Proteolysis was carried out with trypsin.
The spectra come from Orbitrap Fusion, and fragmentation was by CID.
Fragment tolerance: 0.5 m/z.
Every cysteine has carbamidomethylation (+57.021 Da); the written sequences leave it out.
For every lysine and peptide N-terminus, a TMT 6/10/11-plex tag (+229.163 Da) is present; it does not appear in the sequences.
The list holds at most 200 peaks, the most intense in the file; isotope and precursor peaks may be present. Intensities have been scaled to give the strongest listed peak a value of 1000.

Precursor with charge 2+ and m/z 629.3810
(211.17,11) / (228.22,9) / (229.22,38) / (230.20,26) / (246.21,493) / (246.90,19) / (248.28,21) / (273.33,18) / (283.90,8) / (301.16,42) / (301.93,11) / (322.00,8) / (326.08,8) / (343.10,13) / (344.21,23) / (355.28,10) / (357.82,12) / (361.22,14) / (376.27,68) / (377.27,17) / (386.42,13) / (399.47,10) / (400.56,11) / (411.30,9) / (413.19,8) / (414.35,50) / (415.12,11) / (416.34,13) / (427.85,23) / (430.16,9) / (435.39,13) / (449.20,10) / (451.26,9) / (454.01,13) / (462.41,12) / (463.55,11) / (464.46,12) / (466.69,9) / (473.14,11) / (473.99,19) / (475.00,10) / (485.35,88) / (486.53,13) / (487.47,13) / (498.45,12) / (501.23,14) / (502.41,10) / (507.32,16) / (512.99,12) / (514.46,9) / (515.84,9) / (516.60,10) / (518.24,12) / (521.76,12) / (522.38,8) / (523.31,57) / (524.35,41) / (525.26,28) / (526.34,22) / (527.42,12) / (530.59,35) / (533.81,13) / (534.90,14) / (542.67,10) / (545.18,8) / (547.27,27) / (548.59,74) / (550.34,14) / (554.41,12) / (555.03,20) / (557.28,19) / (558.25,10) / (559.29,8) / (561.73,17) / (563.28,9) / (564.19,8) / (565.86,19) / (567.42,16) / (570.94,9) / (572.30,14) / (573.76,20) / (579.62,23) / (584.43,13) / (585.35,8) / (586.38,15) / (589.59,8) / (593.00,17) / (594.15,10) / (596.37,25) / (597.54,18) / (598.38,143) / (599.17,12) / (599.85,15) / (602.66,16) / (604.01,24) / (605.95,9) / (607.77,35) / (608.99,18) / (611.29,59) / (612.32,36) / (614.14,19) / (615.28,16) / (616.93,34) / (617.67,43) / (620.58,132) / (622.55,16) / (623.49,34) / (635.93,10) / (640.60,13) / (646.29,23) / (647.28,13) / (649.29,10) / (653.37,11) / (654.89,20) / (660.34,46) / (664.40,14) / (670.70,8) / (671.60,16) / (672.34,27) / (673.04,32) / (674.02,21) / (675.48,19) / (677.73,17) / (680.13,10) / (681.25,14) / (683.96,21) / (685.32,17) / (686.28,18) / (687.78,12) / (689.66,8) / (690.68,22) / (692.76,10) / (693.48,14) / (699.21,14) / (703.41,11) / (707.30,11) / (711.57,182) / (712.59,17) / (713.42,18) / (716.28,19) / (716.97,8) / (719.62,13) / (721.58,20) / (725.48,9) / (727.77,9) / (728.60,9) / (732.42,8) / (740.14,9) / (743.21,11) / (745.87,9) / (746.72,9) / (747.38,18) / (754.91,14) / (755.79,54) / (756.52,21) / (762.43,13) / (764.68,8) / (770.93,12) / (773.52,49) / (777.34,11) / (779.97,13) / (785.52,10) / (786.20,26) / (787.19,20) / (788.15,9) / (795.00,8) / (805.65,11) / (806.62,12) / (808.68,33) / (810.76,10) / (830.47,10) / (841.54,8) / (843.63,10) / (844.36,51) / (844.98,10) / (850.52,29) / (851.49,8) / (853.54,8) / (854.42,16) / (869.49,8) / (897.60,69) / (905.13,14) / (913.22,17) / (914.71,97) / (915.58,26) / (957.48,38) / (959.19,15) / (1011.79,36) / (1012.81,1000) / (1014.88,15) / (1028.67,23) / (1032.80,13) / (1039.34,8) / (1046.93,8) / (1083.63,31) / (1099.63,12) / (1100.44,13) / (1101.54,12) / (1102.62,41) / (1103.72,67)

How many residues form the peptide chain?
Residue count: 9.

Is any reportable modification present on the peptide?
No.

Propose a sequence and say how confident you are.
ALALLWDAR (99%)

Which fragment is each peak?
246.21	y2
547.27	y4
660.34	y5
773.52	y6
844.36	y7
957.48	y8
301.16	b1
414.35	b2
485.35	b3
598.38	b4
711.57	b5
897.60	b6
1012.81	b7
1083.63	b8
229.22	y2-NH3
344.21	y3-NH3
756.52	y6-NH3
620.58	precursor-H2O++
486.53	b3 isotope
712.59	b5 isotope

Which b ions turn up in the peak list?
b1, b2, b3, b4, b5, b6, b7 and b8.

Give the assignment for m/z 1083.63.
The ion observed at m/z 1083.63 is b8. It represents the first 8 residues (ALALLWDA), charge 1+.

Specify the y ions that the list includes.
y2, y4, y5, y6, y7 and y8.